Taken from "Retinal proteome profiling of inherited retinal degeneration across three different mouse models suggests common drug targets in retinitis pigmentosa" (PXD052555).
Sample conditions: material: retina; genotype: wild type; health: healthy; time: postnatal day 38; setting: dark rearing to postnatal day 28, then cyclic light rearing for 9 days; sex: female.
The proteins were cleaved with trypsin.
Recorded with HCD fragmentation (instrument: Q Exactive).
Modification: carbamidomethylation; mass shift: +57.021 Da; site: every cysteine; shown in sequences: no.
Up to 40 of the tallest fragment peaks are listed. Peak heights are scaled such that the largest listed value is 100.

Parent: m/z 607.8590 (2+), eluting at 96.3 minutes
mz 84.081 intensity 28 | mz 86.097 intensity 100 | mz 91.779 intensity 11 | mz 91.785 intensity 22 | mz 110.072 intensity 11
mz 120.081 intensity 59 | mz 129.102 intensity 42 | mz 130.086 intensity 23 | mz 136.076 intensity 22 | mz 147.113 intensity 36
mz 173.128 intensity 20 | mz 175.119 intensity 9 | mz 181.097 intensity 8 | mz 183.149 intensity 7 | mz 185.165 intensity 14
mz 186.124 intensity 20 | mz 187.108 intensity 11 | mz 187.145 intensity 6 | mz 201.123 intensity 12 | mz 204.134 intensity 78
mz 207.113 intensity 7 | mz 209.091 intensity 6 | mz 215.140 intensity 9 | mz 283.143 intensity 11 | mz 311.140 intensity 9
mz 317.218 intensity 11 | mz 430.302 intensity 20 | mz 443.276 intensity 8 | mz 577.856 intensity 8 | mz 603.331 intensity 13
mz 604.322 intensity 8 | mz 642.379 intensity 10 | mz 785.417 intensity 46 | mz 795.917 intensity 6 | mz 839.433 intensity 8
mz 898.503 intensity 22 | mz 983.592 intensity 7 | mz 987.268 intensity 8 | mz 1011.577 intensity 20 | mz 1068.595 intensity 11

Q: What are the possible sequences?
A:
* SLERLADLLGK (confidence 99%)

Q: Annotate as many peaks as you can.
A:
Imm-K-NH3: 84.081
Imm-L/I: 86.097
y1-H2O: 129.102
y1-NH3: 130.086
y1: 147.113
a2: 173.128
y2-H2O: 186.124
y2-NH3: 187.108
b2: 201.123
y2: 204.134
y3: 317.218
y4: 430.302
y8^2+: 443.276
b7: 785.417
b8: 898.503
a9: 983.592
b9: 1011.577
b10: 1068.595